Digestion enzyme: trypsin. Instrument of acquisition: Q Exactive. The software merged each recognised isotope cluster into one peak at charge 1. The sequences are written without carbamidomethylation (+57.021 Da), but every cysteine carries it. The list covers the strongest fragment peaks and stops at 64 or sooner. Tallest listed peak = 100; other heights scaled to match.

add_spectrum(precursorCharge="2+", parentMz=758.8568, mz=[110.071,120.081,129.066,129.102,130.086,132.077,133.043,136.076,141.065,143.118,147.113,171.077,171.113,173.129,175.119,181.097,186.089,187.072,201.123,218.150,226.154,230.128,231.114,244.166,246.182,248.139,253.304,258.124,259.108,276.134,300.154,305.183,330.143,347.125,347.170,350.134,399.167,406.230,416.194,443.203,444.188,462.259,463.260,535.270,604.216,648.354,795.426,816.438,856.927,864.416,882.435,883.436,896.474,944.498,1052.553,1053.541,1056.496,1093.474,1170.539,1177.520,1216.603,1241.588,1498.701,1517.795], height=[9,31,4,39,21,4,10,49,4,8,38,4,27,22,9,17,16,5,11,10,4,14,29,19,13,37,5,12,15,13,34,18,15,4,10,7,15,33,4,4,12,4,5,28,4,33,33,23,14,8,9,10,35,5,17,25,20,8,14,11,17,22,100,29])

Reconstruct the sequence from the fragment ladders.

Precursor m/z = 758.8568, charge = 2+, neutral mass = 1515.699 Da.

Series: y; read from: C-terminus; start: water plus a proton (19.018):
y1 147.113: +128.095 = K
y2 218.150: +71.037 = A
y3 305.183: +87.033 = S
y4 406.230: +101.047 = T
y5 535.270: +129.040 = E
y6 648.354: +113.084 = L/I
y7 795.426: +147.072 = F
y8 896.474: +101.048 = T
y9 1056.496: +160.022 = C(+57.02)
y10 1170.539: +114.043 = N
y11 1241.588: +71.049 = A
Last y -> MH+ (whole peptide): 275.12 = possibly F + Q, or K + M(+15.99) (order not shown)

Reading the b ions from the N-terminus, with a proton (1.007) as the start:
b2 276.134: +275.127 = possibly F + Q, or K + M(+15.99) (order not shown)
b3 347.170: +71.036 = A

Sequence with mass gaps: [275.127]ANCTFLETSAK. Any L could be I.

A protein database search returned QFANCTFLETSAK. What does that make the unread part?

275.127: QF, 275.127 by calculation
Calculated mass 1515.703 Da; observed 1515.699 Da.

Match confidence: 99%
What each peak is: 147.113 y1, 218.150 y2, 305.183 y3, 406.230 y4, 535.270 y5, 648.354 y6, 795.426 y7, 896.474 y8, 1056.496 y9, 1170.539 y10, 1241.588 y11, 276.134 b2, 347.170 b3, 129.102 y1-H2O, 130.086 y1-NH3, 201.123 y2-NH3, 258.124 b2-H2O, 259.108 b2-NH3, 330.143 b3-NH3, 443.203 b4-H2O, 444.188 b4-NH3, 604.216 b5-NH3, 1093.474 b9-H2O, 248.139 a2, 186.089 AN internal, 120.081 Imm-F, 133.043 Imm-C(cam)